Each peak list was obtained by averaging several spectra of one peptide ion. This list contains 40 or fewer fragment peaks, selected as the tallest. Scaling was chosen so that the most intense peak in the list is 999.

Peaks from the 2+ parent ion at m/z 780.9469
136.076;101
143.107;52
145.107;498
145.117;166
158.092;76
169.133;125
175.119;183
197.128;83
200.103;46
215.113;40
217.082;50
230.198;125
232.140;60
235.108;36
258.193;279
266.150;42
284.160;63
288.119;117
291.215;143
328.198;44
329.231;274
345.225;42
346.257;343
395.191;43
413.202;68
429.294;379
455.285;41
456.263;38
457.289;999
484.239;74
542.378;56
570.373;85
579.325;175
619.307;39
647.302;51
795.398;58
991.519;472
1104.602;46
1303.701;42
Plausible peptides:
  [iTRAQ4plex]-IAQIPVSEAYLGR: confident
Modifications: an iTRAQ 4-plex tag on the N-terminus
Calculated mass: 1559.8793 Da
Explained intensity: 85%
Cleavages seen: 9 of 12
Order taken from the database: P5-V6, S7-E8, A9-Y10
Labelled peaks:
| m/z | ion |
|---|---|
| 175.119 | y1 |
| 232.140 | y2 |
| 345.225 | y3 |
| 579.325 | y5 |
| 795.398 | y7 |
| 991.519 | y9 |
| 1104.602 | y10 |
| 1303.701 | y12 |
| 258.193 | b1 |
| 329.231 | b2 |
| 457.289 | b3 |
| 570.373 | b4 |
| 158.092 | y1-NH3 |
| 215.113 | y2-NH3 |
| 328.198 | y3-NH3 |
| 230.198 | a1 |
| 429.294 | a3 |
| 542.378 | a4 |
| 169.133 | PV-CO internal |
| 197.128 | PV internal |
| 200.103 | AQ internal |
| 217.082 | SE internal |
| 235.108 | AY internal |
| 266.150 | PVS-H2O internal |
| 284.160 | PVS internal |
| 288.119 | SEA internal |
| 413.202 | PVSE internal |
| 484.239 | PVSEA internal |
| 647.302 | PVSEAY internal |
| 136.076 | immonium Y |
| 145.107 | cleaved tag |

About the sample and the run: Sample species: Arabidopsis thaliana. Tandem mass spectra were obtained by HCD.